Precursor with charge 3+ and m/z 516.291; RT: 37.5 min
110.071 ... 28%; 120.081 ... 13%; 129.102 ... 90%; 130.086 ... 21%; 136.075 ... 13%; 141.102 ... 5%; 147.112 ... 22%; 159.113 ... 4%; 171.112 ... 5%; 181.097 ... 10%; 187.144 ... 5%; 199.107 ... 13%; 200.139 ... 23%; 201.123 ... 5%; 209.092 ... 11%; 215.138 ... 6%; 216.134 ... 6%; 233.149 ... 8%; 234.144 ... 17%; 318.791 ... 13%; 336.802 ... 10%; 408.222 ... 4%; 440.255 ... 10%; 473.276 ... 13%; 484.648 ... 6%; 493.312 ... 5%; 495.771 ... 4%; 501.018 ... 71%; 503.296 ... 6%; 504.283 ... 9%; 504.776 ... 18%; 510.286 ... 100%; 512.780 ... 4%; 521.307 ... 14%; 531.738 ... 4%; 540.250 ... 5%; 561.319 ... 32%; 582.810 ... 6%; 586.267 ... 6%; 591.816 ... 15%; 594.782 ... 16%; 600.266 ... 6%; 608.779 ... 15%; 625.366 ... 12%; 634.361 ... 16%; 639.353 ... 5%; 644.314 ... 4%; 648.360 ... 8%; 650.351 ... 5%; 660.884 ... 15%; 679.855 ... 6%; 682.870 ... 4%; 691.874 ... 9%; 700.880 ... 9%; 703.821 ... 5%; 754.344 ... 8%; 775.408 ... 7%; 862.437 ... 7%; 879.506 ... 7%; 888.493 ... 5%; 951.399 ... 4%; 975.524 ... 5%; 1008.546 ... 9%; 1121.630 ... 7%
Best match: EPAKIEAFRASLSK
Posterior probability: 0.99
Also possible: nothing close
Modifications: none | Cleavages seen: 8 of 13 | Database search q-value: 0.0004 | Source protein: Phosphoglycerate kinase 1 (PGK1, P00558) | Protein positions: 143-156 | Species: Homo sapiens | Precursor neutral mass: 1545.851 Da | Residues the ladder does not order: A7-L12
Ions assigned:
- 120.081: imm F
- 129.102: y1-H2O
- 130.086: y1-NH3
- 147.112: y1
- 199.107: a2
- 200.139: internal-AK
- 201.123: internal-SL
- 209.092: b2-H2O
- 216.134: y2-H2O
- 234.144: y2
- 408.222: b4-H2O
- 440.255: y8++
- 473.276: y13+++
- 495.771: y9-H2O++
- 504.776: y9++
- 510.286: precursor-H2O+++
- 512.780: b9-H2O++
- 521.307: b5-H2O
- 561.319: y10++
- 591.816: b11-H2O++
- 625.366: y11++
- 648.360: b12-H2O++
- 650.351: b6-H2O
- 660.884: y12++
- 691.874: b13-H2O++
- 700.880: b13++
- 879.506: y8
- 1008.546: y9
- 1121.630: y10

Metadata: Sample: Homo sapiens. Conditions of this sample: material: tumor tissue; clinical group: clear cell renal cell carcinoma; extract: HLA class II peptides (Tü39 and L243 immunoprecipitation). No enzymatic digestion preceded the measurement of these peptides. Fragmentation was carried out by HCD, with LTQ Orbitrap as the instrument.